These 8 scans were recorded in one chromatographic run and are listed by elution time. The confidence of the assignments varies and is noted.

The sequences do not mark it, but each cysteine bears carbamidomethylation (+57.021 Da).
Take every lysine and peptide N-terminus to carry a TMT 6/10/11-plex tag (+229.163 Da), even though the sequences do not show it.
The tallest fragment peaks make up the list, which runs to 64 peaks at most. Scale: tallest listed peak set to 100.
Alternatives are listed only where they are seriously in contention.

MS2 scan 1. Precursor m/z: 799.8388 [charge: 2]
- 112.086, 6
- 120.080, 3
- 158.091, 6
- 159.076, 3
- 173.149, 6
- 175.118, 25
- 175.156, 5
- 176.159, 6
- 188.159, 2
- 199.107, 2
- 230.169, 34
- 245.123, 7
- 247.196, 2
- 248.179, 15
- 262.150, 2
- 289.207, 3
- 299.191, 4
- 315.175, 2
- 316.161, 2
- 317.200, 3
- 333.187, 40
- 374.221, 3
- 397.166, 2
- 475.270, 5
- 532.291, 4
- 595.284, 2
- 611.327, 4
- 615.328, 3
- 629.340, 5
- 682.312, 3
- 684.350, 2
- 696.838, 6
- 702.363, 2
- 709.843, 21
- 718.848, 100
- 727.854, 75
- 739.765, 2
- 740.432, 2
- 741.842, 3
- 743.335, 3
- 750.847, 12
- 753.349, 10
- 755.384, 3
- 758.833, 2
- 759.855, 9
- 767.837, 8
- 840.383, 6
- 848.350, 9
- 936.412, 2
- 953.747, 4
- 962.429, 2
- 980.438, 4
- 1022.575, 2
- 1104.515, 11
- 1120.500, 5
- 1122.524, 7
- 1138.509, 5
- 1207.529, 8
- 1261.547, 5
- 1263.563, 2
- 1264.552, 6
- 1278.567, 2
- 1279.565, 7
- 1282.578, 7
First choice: SGTGM(+15.99)S(+79.97)ASFDASR
Confidence: fairly high
Runners-up: none close
Molecular formula: C58[13C]4H101N17[15N]O27PS; Backbone bonds with an ion: 10 of 12; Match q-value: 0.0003; From protein: Uncharacterized protein (CHLRE_03g143827v5, A0A2K3DV21); Protein positions: 1619-1631; Taxon: Chlamydomonas reinhardtii
Ion assignments:
- 112.086, 6 [immonium R-17]
- 120.080, 3 [immonium F]
- 158.091, 6 [y(1)-17]
- 159.076, 3 [unknown]
- 173.149, 6 [unknown]
- 175.118, 25 [y(1)]
- 175.156, 5 [unknown]
- 176.159, 6 [unknown]
- 188.159, 2 [unknown]
- 199.107, 2 [unknown]
- 230.169, 34 [whole tag]
- 245.123, 7 [y(2)-17]
- 247.196, 2 [unknown]
- 248.179, 15 [unknown]
- 262.150, 2 [y(2)]
- 289.207, 3 [a(1)]
- 299.191, 4 [unknown]
- 315.175, 2 [y(3)-18]
- 316.161, 2 [y(3)-17]
- 317.200, 3 [b(1)]
- 333.187, 40 [y(3)]
- 374.221, 3 [b(2)]
- 397.166, 2 [unknown]
- 475.270, 5 [b(3)]
- 532.291, 4 [b(4)]
- 595.284, 2 [y(5)]
- 611.327, 4 [unknown]
- 615.328, 3 [b(5)-64]
- 629.340, 5 [unknown]
- 682.312, 3 [y(6)]
- 684.350, 2 [unknown]
- 696.838, 6 [unknown]
- 702.363, 2 [unknown]
- 709.843, 21 [unknown]
- 718.848, 100 [unknown]
- 727.854, 75 [unknown]
- 739.765, 2 [unknown]
- 740.432, 2 [unknown]
- 741.842, 3 [unknown]
- 743.335, 3 [unknown]
- 750.847, 12 [precursor-98^2]
- 753.349, 10 [y(7)]
- 755.384, 3 [unknown]
- 758.833, 2 [unknown]
- 759.855, 9 [unknown]
- 767.837, 8 [precursor-64^2]
- 840.383, 6 [unknown]
- 848.350, 9 [unknown]
- 936.412, 2 [unknown]
- 953.747, 4 [unknown]
- 962.429, 2 [unknown]
- 980.438, 4 [unknown]
- 1022.575, 2 [unknown]
- 1104.515, 11 [unknown]
- 1120.500, 5 [unknown]
- 1122.524, 7 [unknown]
- 1138.509, 5 [unknown]
- 1207.529, 8 [unknown]
- 1261.547, 5 [unknown]
- 1263.563, 2 [unknown]
- 1264.552, 6 [unknown]
- 1278.567, 2 [unknown]
- 1279.565, 7 [unknown]
- 1282.578, 7 [unknown]

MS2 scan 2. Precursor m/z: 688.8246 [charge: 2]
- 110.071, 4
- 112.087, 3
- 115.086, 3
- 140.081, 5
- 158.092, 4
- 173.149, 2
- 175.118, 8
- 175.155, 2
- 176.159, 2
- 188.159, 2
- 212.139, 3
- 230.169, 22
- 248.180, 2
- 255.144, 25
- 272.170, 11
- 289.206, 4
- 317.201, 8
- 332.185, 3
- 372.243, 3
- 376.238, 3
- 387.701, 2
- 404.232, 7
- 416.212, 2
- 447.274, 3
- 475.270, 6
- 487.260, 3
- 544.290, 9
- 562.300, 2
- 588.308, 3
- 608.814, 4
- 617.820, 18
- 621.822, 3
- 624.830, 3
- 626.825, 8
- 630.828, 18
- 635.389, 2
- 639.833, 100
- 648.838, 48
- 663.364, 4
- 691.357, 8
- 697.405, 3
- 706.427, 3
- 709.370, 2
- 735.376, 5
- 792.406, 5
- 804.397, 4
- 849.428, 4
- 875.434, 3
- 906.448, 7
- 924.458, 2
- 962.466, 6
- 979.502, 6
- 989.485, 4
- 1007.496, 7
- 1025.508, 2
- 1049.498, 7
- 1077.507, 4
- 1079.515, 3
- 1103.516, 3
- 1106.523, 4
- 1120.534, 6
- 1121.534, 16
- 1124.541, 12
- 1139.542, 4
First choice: SSAS(+79.97)FTGGTPR
Confidence: fairly high
Runners-up: SSASFT(+79.97)GGTPR (very low)
Molecular formula: C52[13C]4H91N15[15N]O22P; Backbone bonds with an ion: 8 of 10; From protein: Uncharacterized protein (CHLRE_13g562100v5, A0A2K3CZ02); Protein positions: 404-414; Taxon: Chlamydomonas reinhardtii
Ion assignments, taking the likeliest candidate:
- 110.071, 4 [unknown]
- 112.087, 3 [immonium R-17]
- 115.086, 3 [unknown]
- 140.081, 5 [unknown]
- 158.092, 4 [y(1)-17]
- 173.149, 2 [unknown]
- 175.118, 8 [y(1)]
- 175.155, 2 [unknown]
- 176.159, 2 [unknown]
- 188.159, 2 [unknown]
- 212.139, 3 [unknown]
- 230.169, 22 [whole tag]
- 248.180, 2 [unknown]
- 255.144, 25 [y(2)-17]
- 272.170, 11 [y(2)]
- 289.206, 4 [a(1)]
- 317.201, 8 [b(1)]
- 332.185, 3 [unknown]
- 372.243, 3 [unknown]
- 376.238, 3 [a(2)]
- 387.701, 2 [unknown]
- 404.232, 7 [b(2)]
- 416.212, 2 [unknown]
- 447.274, 3 [a(3)]
- 475.270, 6 [b(3)]
- 487.260, 3 [y(5)]
- 544.290, 9 [b(4)-98]
- 562.300, 2 [unknown]
- 588.308, 3 [y(6)]
- 608.814, 4 [unknown]
- 617.820, 18 [unknown]
- 621.822, 3 [unknown]
- 624.830, 3 [unknown]
- 626.825, 8 [unknown]
- 630.828, 18 [unknown]
- 635.389, 2 [unknown]
- 639.833, 100 [precursor-98^2]
- 648.838, 48 [unknown]
- 663.364, 4 [unknown]
- 691.357, 8 [b(5)-98]
- 697.405, 3 [unknown]
- 706.427, 3 [unknown]
- 709.370, 2 [unknown]
- 735.376, 5 [y(7)]
- 792.406, 5 [b(6)-98]
- 804.397, 4 [y(8)-98]
- 849.428, 4 [b(7)-98]
- 875.434, 3 [y(9)-98]
- 906.448, 7 [b(8)-98]
- 924.458, 2 [unknown]
- 962.466, 6 [y(10)-98]
- 979.502, 6 [unknown]
- 989.485, 4 [unknown]
- 1007.496, 7 [b(9)-98]
- 1025.508, 2 [unknown]
- 1049.498, 7 [unknown]
- 1077.507, 4 [unknown]
- 1079.515, 3 [unknown]
- 1103.516, 3 [unknown]
- 1106.523, 4 [unknown]
- 1120.534, 6 [unknown]
- 1121.534, 16 [unknown]
- 1124.541, 12 [unknown]
- 1139.542, 4 [unknown]

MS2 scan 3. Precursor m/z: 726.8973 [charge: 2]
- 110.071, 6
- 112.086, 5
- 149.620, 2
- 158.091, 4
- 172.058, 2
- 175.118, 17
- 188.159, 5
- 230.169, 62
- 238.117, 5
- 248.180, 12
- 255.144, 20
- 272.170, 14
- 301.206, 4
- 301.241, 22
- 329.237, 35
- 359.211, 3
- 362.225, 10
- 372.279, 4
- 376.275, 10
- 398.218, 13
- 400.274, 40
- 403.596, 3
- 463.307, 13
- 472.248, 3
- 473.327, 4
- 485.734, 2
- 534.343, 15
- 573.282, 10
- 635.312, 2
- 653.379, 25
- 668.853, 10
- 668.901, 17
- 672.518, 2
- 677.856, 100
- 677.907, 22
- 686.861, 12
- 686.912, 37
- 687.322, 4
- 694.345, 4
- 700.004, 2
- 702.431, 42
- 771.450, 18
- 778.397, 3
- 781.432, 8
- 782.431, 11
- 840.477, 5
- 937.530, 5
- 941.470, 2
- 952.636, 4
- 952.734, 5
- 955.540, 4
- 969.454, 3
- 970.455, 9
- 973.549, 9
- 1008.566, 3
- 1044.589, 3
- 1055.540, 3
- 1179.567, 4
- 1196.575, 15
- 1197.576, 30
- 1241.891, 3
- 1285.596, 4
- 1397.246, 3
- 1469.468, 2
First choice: VAPSS(+79.97)PAASK
Confidence: fairly high
Runners-up: none close
Molecular formula: C55[13C]8H108N13[15N]2O21P; Backbone bonds with an ion: 6 of 9; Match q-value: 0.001; From protein: Cyclic nucleotide-binding domain-containing protein (CHLRE_01g050650v5, A0A2K3E811); Protein positions: 1106-1115; Taxon: Chlamydomonas reinhardtii
Ion assignments:
- 110.071, 6 [unknown]
- 112.086, 5 [unknown]
- 149.620, 2 [unknown]
- 158.091, 4 [unknown]
- 172.058, 2 [unknown]
- 175.118, 17 [unknown]
- 188.159, 5 [unknown]
- 230.169, 62 [whole tag]
- 238.117, 5 [unknown]
- 248.180, 12 [unknown]
- 255.144, 20 [unknown]
- 272.170, 14 [unknown]
- 301.206, 4 [unknown]
- 301.241, 22 [a(1)]
- 329.237, 35 [b(1)]
- 359.211, 3 [unknown]
- 362.225, 10 [unknown]
- 372.279, 4 [a(2)]
- 376.275, 10 [y(1)]
- 398.218, 13 [unknown]
- 400.274, 40 [b(2)]
- 403.596, 3 [unknown]
- 463.307, 13 [y(2)]
- 472.248, 3 [unknown]
- 473.327, 4 [unknown]
- 485.734, 2 [unknown]
- 534.343, 15 [y(3)]
- 573.282, 10 [unknown]
- 635.312, 2 [unknown]
- 653.379, 25 [b(5)-98]
- 668.853, 10 [unknown]
- 668.901, 17 [unknown]
- 672.518, 2 [unknown]
- 677.856, 100 [unknown]
- 677.907, 22 [precursor-98^2]
- 686.861, 12 [unknown]
- 686.912, 37 [unknown]
- 687.322, 4 [unknown]
- 694.345, 4 [unknown]
- 700.004, 2 [unknown]
- 702.431, 42 [y(5)]
- 771.450, 18 [y(6)-98]
- 778.397, 3 [unknown]
- 781.432, 8 [unknown]
- 782.431, 11 [unknown]
- 840.477, 5 [unknown]
- 937.530, 5 [unknown]
- 941.470, 2 [unknown]
- 952.636, 4 [unknown]
- 952.734, 5 [unknown]
- 955.540, 4 [y(8)-98]
- 969.454, 3 [unknown]
- 970.455, 9 [unknown]
- 973.549, 9 [unknown]
- 1008.566, 3 [unknown]
- 1044.589, 3 [unknown]
- 1055.540, 3 [unknown]
- 1179.567, 4 [unknown]
- 1196.575, 15 [unknown]
- 1197.576, 30 [unknown]
- 1241.891, 3 [unknown]
- 1285.596, 4 [unknown]
- 1397.246, 3 [unknown]
- 1469.468, 2 [unknown]

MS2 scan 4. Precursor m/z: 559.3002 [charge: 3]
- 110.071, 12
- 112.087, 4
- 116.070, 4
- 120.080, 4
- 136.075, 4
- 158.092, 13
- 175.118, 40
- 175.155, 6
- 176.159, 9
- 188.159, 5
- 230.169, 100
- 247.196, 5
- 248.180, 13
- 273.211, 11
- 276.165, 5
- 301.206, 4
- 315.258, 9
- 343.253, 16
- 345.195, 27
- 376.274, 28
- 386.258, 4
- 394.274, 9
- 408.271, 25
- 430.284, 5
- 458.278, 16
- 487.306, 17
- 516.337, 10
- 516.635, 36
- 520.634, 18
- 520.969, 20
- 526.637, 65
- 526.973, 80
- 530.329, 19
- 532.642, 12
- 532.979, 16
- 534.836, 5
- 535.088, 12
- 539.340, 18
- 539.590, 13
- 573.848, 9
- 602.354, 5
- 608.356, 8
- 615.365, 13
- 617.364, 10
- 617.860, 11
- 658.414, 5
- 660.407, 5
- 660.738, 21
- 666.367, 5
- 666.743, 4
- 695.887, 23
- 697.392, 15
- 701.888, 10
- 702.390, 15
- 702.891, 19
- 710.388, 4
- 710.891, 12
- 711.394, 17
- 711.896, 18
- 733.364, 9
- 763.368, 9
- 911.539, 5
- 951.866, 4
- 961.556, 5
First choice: DLKPFSS(+79.97)STR
Confidence: medium
Runners-up: DLKPFSSS(+79.97)TR (very low); DLKPFS(+79.97)SSTR (very low)
From protein: Dynein heavy chain (CHLRE_01g021950v5, A0A2K3E6A9); Protein positions: 217-226; Taxon: Chlamydomonas reinhardtii
Ion assignments, taking the likeliest candidate:
- 110.071, 12 [unknown]
- 112.087, 4 [immonium R-17]
- 116.070, 4 [unknown]
- 120.080, 4 [immonium F]
- 136.075, 4 [unknown]
- 158.092, 13 [y(1)-17]
- 175.118, 40 [y(1)]
- 175.155, 6 [unknown]
- 176.159, 9 [unknown]
- 188.159, 5 [unknown]
- 230.169, 100 [whole tag]
- 247.196, 5 [unknown]
- 248.180, 13 [unknown]
- 273.211, 11 [unknown]
- 276.165, 5 [y(2)]
- 301.206, 4 [unknown]
- 315.258, 9 [unknown]
- 343.253, 16 [unknown]
- 345.195, 27 [b(1)]
- 376.274, 28 [unknown]
- 386.258, 4 [unknown]
- 394.274, 9 [unknown]
- 408.271, 25 [b(3)^2]
- 430.284, 5 [a(2)]
- 458.278, 16 [b(2)]
- 487.306, 17 [unknown]
- 516.337, 10 [unknown]
- 516.635, 36 [unknown]
- 520.634, 18 [unknown]
- 520.969, 20 [unknown]
- 526.637, 65 [precursor-98^3]
- 526.973, 80 [precursor-98^3+i]
- 530.329, 19 [b(5)^2]
- 532.642, 12 [unknown]
- 532.979, 16 [unknown]
- 534.836, 5 [unknown]
- 535.088, 12 [unknown]
- 539.340, 18 [unknown]
- 539.590, 13 [unknown]
- 573.848, 9 [b(6)^2]
- 602.354, 5 [unknown]
- 608.356, 8 [b(7)-98^2]
- 615.365, 13 [unknown]
- 617.364, 10 [y(9)-98^2]
- 617.860, 11 [y(9)-98^2+i]
- 658.414, 5 [unknown]
- 660.407, 5 [unknown]
- 660.738, 21 [unknown]
- 666.367, 5 [unknown]
- 666.743, 4 [unknown]
- 695.887, 23 [unknown]
- 697.392, 15 [unknown]
- 701.888, 10 [unknown]
- 702.390, 15 [b(9)-98^2]
- 702.891, 19 [b(9)-98^2+i]
- 710.388, 4 [unknown]
- 710.891, 12 [unknown]
- 711.394, 17 [unknown]
- 711.896, 18 [unknown]
- 733.364, 9 [unknown]
- 763.368, 9 [y(7)-98]
- 911.539, 5 [unknown]
- 951.866, 4 [unknown]
- 961.556, 5 [unknown]

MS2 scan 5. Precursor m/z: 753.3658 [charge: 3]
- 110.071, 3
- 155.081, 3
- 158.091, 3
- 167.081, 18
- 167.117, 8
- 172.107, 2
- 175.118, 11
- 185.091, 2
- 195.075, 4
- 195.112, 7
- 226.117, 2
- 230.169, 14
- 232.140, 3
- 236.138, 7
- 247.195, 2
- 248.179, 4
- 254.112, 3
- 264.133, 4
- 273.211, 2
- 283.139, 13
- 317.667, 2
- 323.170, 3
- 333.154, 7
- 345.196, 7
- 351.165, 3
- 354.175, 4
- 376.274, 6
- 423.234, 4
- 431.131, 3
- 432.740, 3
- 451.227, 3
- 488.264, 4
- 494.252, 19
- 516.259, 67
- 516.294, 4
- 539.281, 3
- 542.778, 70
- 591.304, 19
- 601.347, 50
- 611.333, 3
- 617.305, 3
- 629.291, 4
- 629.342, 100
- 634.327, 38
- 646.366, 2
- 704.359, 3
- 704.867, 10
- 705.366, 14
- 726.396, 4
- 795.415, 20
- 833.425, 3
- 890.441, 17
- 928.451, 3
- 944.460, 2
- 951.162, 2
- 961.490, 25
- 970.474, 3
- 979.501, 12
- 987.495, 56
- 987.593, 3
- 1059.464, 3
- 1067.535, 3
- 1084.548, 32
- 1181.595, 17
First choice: DGNLPS(+79.97)PSPPPGQAPSAFGR
Confidence: fairly high
Runners-up: DGNLPSPS(+79.97)PPPGQAPSAFGR (very low)
Molecular formula: C93[13C]4H150N26[15N]O33P; Backbone bonds with an ion: 13 of 19; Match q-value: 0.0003; From protein: Uncharacterized protein (CHLRE_07g313900v5, A0A2K3DII5); Protein positions: 558-577; Taxon: Chlamydomonas reinhardtii
Ion assignments, taking the likeliest candidate:
- 110.071, 3 [unknown]
- 155.081, 3 [internal PG]
- 158.091, 3 [y(1)-17]
- 167.081, 18 [internal PS-18]
- 167.117, 8 [internal PP-28]
- 172.107, 2 [unknown]
- 175.118, 11 [y(1)]
- 185.091, 2 [internal PS]
- 195.075, 4 [unknown]
- 195.112, 7 [internal PP]
- 226.117, 2 [unknown]
- 230.169, 14 [whole tag]
- 232.140, 3 [y(2)]
- 236.138, 7 [unknown]
- 247.195, 2 [unknown]
- 248.179, 4 [unknown]
- 254.112, 3 [unknown]
- 264.133, 4 [unknown]
- 273.211, 2 [unknown]
- 283.139, 13 [internal PGQ]
- 317.667, 2 [y(6)^2]
- 323.170, 3 [unknown]
- 333.154, 7 [unknown]
- 345.196, 7 [b(1)]
- 351.165, 3 [unknown]
- 354.175, 4 [internal PGQA]
- 376.274, 6 [unknown]
- 423.234, 4 [unknown]
- 431.131, 3 [unknown]
- 432.740, 3 [unknown]
- 451.227, 3 [internal PPGQA]
- 488.264, 4 [a(3)]
- 494.252, 19 [y(10)^2]
- 516.259, 67 [b(3)]
- 516.294, 4 [unknown]
- 539.281, 3 [unknown]
- 542.778, 70 [y(11)^2]
- 591.304, 19 [y(12)^2]
- 601.347, 50 [a(4)]
- 611.333, 3 [b(4)-18]
- 617.305, 3 [y(6)-17]
- 629.291, 4 [unknown]
- 629.342, 100 [b(4)]
- 634.327, 38 [y(6)]
- 646.366, 2 [unknown]
- 704.359, 3 [unknown]
- 704.867, 10 [unknown]
- 705.366, 14 [y(7)]
- 726.396, 4 [b(5)]
- 795.415, 20 [b(6)-98]
- 833.425, 3 [y(8)]
- 890.441, 17 [y(9)]
- 928.451, 3 [unknown]
- 944.460, 2 [unknown]
- 951.162, 2 [unknown]
- 961.490, 25 [unknown]
- 970.474, 3 [y(10)-17]
- 979.501, 12 [b(8)-98]
- 987.495, 56 [y(10)]
- 987.593, 3 [unknown]
- 1059.464, 3 [b(8)-18]
- 1067.535, 3 [unknown]
- 1084.548, 32 [y(11)]
- 1181.595, 17 [y(12)]

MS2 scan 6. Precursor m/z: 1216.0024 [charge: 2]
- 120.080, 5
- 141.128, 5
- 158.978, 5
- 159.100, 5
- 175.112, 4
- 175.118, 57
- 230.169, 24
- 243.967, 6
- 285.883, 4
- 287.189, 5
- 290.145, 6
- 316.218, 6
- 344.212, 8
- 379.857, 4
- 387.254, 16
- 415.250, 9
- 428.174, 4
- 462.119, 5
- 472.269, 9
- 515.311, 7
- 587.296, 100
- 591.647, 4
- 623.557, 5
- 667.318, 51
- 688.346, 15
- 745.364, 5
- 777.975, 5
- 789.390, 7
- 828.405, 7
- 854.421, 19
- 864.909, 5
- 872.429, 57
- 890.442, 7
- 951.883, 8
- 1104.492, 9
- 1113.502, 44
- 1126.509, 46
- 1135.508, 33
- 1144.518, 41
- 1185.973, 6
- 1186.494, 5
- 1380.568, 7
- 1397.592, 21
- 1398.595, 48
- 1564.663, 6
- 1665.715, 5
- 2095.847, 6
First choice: GGAGDTTTPNS(+79.97)ETSDFFM(+15.99)DR
Confidence: very low
Runners-up: GGAGDTTTPNSETS(+79.97)DFFM(+15.99)DR (very low); GGAGDTTTPNSET(+79.97)SDFFM(+15.99)DR (very low); GGAGDTTT(+79.97)PNSETSDFFM(+15.99)DR (very low)
From protein: Dynein axonemal intermediate chain 4 (BOP5, Q5XPS1); Protein positions: 101-120; Taxon: Chlamydomonas reinhardtii
Ion assignments, taking the likeliest candidate:
- 120.080, 5 [immonium F]
- 141.128, 5 [unknown]
- 158.978, 5 [unknown]
- 159.100, 5 [unknown]
- 175.112, 4 [unknown]
- 175.118, 57 [y(1)]
- 230.169, 24 [whole tag]
- 243.967, 6 [unknown]
- 285.883, 4 [unknown]
- 287.189, 5 [b(1)]
- 290.145, 6 [y(2)]
- 316.218, 6 [a(2)]
- 344.212, 8 [b(2)]
- 379.857, 4 [unknown]
- 387.254, 16 [a(3)]
- 415.250, 9 [b(3)]
- 428.174, 4 [unknown]
- 462.119, 5 [unknown]
- 472.269, 9 [b(4)]
- 515.311, 7 [unknown]
- 587.296, 100 [b(5)]
- 591.647, 4 [unknown]
- 623.557, 5 [unknown]
- 667.318, 51 [y(5)-64]
- 688.346, 15 [b(6)]
- 745.364, 5 [unknown]
- 777.975, 5 [unknown]
- 789.390, 7 [b(7)]
- 828.405, 7 [unknown]
- 854.421, 19 [unknown]
- 864.909, 5 [unknown]
- 872.429, 57 [b(8)-18]
- 890.442, 7 [b(8)]
- 951.883, 8 [unknown]
- 1104.492, 9 [unknown]
- 1113.502, 44 [unknown]
- 1126.509, 46 [unknown]
- 1135.508, 33 [unknown]
- 1144.518, 41 [unknown]
- 1185.973, 6 [unknown]
- 1186.494, 5 [unknown]
- 1380.568, 7 [unknown]
- 1397.592, 21 [unknown]
- 1398.595, 48 [unknown]
- 1564.663, 6 [unknown]
- 1665.715, 5 [unknown]
- 2095.847, 6 [unknown]

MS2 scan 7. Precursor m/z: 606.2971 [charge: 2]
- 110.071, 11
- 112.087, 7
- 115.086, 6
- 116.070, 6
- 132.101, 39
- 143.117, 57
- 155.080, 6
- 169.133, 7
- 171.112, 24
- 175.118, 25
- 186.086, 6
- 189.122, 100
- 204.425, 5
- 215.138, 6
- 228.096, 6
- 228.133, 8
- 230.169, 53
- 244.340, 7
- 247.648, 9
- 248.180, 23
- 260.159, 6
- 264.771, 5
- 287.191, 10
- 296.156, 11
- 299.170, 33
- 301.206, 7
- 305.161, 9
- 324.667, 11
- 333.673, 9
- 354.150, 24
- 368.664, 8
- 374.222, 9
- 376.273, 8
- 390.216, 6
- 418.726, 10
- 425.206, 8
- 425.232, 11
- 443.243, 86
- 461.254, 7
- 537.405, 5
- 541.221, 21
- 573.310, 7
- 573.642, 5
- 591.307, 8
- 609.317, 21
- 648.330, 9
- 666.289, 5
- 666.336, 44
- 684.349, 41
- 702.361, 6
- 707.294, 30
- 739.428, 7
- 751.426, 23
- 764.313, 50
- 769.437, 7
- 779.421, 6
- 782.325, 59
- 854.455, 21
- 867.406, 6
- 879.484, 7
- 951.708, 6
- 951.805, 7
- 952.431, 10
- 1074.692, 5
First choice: GSS(+79.97)PSGLGAGL
Confidence: high
Runners-up: none close
Molecular formula: C45[13C]4H84N12[15N]O20P; Backbone bonds with an ion: 7 of 10; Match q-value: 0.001; From protein: Uncharacterized protein (CHLRE_13g564500v5, A0A2K3CZ84); Protein positions: 1032-1042; Taxon: Chlamydomonas reinhardtii
Ion assignments:
- 110.071, 11 [unknown]
- 112.087, 7 [unknown]
- 115.086, 6 [unknown]
- 116.070, 6 [unknown]
- 132.101, 39 [y(1)]
- 143.117, 57 [unknown]
- 155.080, 6 [unknown]
- 169.133, 7 [unknown]
- 171.112, 24 [y(2)-18]
- 175.118, 25 [unknown]
- 186.086, 6 [internal GAG]
- 189.122, 100 [y(2)]
- 204.425, 5 [unknown]
- 215.138, 6 [unknown]
- 228.096, 6 [unknown]
- 228.133, 8 [internal GLG]
- 230.169, 53 [whole tag]
- 244.340, 7 [unknown]
- 247.648, 9 [unknown]
- 248.180, 23 [unknown]
- 260.159, 6 [y(3)]
- 264.771, 5 [unknown]
- 287.191, 10 [b(1)]
- 296.156, 11 [unknown]
- 299.170, 33 [y(4)-18]
- 301.206, 7 [unknown]
- 305.161, 9 [unknown]
- 324.667, 11 [unknown]
- 333.673, 9 [unknown]
- 354.150, 24 [unknown]
- 368.664, 8 [unknown]
- 374.222, 9 [b(2)]
- 376.273, 8 [unknown]
- 390.216, 6 [unknown]
- 418.726, 10 [unknown]
- 425.206, 8 [unknown]
- 425.232, 11 [unknown]
- 443.243, 86 [b(3)-98]
- 461.254, 7 [unknown]
- 537.405, 5 [unknown]
- 541.221, 21 [b(3)]
- 573.310, 7 [unknown]
- 573.642, 5 [unknown]
- 591.307, 8 [unknown]
- 609.317, 21 [unknown]
- 648.330, 9 [unknown]
- 666.289, 5 [unknown]
- 666.336, 44 [unknown]
- 684.349, 41 [b(6)-98]
- 702.361, 6 [unknown]
- 707.294, 30 [b(5)-18]
- 739.428, 7 [unknown]
- 751.426, 23 [unknown]
- 764.313, 50 [b(6)-18]
- 769.437, 7 [unknown]
- 779.421, 6 [unknown]
- 782.325, 59 [b(6)]
- 854.455, 21 [b(8)-98]
- 867.406, 6 [unknown]
- 879.484, 7 [unknown]
- 951.708, 6 [unknown]
- 951.805, 7 [unknown]
- 952.431, 10 [b(8)]
- 1074.692, 5 [unknown]

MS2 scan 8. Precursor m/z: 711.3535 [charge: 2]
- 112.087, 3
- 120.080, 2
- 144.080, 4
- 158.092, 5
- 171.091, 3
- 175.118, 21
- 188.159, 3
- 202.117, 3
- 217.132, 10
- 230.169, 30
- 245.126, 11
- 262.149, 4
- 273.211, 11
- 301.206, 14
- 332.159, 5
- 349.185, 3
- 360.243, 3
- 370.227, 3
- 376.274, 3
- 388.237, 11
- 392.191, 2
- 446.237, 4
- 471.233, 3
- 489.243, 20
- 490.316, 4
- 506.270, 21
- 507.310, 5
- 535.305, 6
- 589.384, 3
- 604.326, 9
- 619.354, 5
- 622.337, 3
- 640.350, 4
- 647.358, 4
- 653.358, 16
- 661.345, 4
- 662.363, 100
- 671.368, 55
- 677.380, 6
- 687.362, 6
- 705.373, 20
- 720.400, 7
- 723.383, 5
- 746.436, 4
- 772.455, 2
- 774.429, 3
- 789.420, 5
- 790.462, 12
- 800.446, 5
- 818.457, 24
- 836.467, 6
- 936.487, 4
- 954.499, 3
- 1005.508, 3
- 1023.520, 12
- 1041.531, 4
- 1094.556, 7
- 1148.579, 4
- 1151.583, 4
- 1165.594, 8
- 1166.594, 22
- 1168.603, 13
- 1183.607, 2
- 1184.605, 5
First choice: ASFS(+79.97)TLPFSR
Confidence: medium
Runners-up: ASFST(+79.97)LPFSR (very low)
From protein: EF-hand domain-containing protein (CHLRE_17g735750v5, A0A2K3CRD3); Protein positions: 62-71; Taxon: Chlamydomonas reinhardtii
Ion assignments, taking the likeliest candidate:
- 112.087, 3 [immonium R-17]
- 120.080, 2 [immonium F]
- 144.080, 4 [unknown]
- 158.092, 5 [y(1)-17]
- 171.091, 3 [unknown]
- 175.118, 21 [y(1)]
- 188.159, 3 [unknown]
- 202.117, 3 [unknown]
- 217.132, 10 [unknown]
- 230.169, 30 [whole tag]
- 245.126, 11 [y(2)-17]
- 262.149, 4 [y(2)]
- 273.211, 11 [a(1)]
- 301.206, 14 [b(1)]
- 332.159, 5 [internal PFS]
- 349.185, 3 [unknown]
- 360.243, 3 [a(2)]
- 370.227, 3 [b(2)-18]
- 376.274, 3 [unknown]
- 388.237, 11 [b(2)]
- 392.191, 2 [y(3)-17]
- 446.237, 4 [unknown]
- 471.233, 3 [unknown]
- 489.243, 20 [y(4)-17]
- 490.316, 4 [unknown]
- 506.270, 21 [y(4)]
- 507.310, 5 [a(3)]
- 535.305, 6 [b(3)]
- 589.384, 3 [unknown]
- 604.326, 9 [b(4)-98]
- 619.354, 5 [y(5)]
- 622.337, 3 [unknown]
- 640.350, 4 [unknown]
- 647.358, 4 [unknown]
- 653.358, 16 [unknown]
- 661.345, 4 [unknown]
- 662.363, 100 [precursor-98^2]
- 671.368, 55 [unknown]
- 677.380, 6 [unknown]
- 687.362, 6 [unknown]
- 705.373, 20 [b(5)-98]
- 720.400, 7 [y(6)]
- 723.383, 5 [unknown]
- 746.436, 4 [unknown]
- 772.455, 2 [unknown]
- 774.429, 3 [unknown]
- 789.420, 5 [y(7)-98]
- 790.462, 12 [unknown]
- 800.446, 5 [unknown]
- 818.457, 24 [b(6)-98]
- 836.467, 6 [unknown]
- 936.487, 4 [y(8)-98]
- 954.499, 3 [unknown]
- 1005.508, 3 [unknown]
- 1023.520, 12 [y(9)-98]
- 1041.531, 4 [unknown]
- 1094.556, 7 [unknown]
- 1148.579, 4 [unknown]
- 1151.583, 4 [unknown]
- 1165.594, 8 [unknown]
- 1166.594, 22 [unknown]
- 1168.603, 13 [unknown]
- 1183.607, 2 [unknown]
- 1184.605, 5 [unknown]

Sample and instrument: The sample derives from Chlamydomonas reinhardtii. The study asks how the kinase CDKL5 (LF5) is activated by LF2 and how its loss changes cilia in Chlamydomonas. Purified flagella from wild type and lf5 mutant cells, along with CDKL5 mutant and rescued strains, were compared by TMT-labelled proteomics and phosphoproteomics. Each run holds a TMT mix of several strains. Sample details: method: TMT 6-plex, Q Exactive Plus. Protease for the digest: trypsin. Ions fragmented via HCD.